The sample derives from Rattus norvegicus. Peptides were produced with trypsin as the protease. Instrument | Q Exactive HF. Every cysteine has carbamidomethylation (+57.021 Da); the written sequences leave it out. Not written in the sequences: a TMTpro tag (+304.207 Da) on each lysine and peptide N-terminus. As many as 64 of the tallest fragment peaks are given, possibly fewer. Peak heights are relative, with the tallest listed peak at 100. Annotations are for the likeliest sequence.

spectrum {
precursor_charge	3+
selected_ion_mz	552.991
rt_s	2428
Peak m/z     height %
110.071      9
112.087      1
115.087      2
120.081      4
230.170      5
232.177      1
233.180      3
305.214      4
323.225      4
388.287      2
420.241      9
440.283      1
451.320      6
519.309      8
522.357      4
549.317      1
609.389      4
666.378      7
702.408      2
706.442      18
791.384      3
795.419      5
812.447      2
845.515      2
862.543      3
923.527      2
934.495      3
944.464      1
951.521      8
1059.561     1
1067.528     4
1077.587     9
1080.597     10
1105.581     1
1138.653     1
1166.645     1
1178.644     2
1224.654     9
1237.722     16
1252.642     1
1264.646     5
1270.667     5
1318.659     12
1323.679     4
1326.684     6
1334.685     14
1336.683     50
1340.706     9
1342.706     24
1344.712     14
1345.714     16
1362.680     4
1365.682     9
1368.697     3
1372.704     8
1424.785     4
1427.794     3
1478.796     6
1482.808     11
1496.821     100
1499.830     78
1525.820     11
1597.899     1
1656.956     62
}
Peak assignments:
112.087: imm. R-NH3
120.081: imm. F
305.214: intact tag
420.241: b1
451.320: y1
519.309: b2
522.357: y2
609.389: y3
666.378: b3
706.442: y4
795.419: b4
845.515: y5-NH3
862.543: y5
923.527: a5
934.495: b5-NH3
951.521: b5
1138.653: y7
1237.722: y8
1656.956: parent
Best candidate: DVFERPSAK
Estimated confidence: very strong
Backbone bonds with an ion: 8 of 8; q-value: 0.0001